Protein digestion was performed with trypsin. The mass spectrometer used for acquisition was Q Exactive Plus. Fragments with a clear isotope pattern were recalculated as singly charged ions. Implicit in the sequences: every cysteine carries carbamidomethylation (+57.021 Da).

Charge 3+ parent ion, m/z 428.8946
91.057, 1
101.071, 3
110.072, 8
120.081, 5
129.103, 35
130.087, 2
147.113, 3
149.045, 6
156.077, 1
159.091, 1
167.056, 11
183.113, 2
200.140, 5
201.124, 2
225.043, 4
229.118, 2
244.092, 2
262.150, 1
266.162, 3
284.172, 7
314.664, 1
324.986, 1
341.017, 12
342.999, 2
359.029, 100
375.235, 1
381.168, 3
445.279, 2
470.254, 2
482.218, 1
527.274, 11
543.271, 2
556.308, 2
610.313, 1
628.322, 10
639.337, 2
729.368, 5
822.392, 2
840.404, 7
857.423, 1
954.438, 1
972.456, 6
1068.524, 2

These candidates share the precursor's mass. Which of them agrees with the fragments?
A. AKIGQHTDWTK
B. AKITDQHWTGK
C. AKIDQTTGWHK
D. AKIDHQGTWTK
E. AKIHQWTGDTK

It is C, AKIDQTTGWHK. The counts of b and y ions that match are 4 for A, 6 for B, 12 for C, 5 for D and 4 for E.

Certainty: high, 99%
Peaks accounted for:
101.071	imm(Q)
110.072	imm(H)
129.103	y1-H2O
130.087	y1-NH3
147.113	y1
159.091	imm(W)
183.113	b2-NH3
200.140	b2
266.162	y2-H2O
284.172	y2
314.664	y5++
381.168	GWH internal
470.254	y3
482.218	TGWH internal
527.274	y4
543.271	y9++
556.308	b5
610.313	y5-H2O
628.322	y5
729.368	y6
840.404	y7-NH3
857.423	y7
954.438	y8-H2O
972.456	y8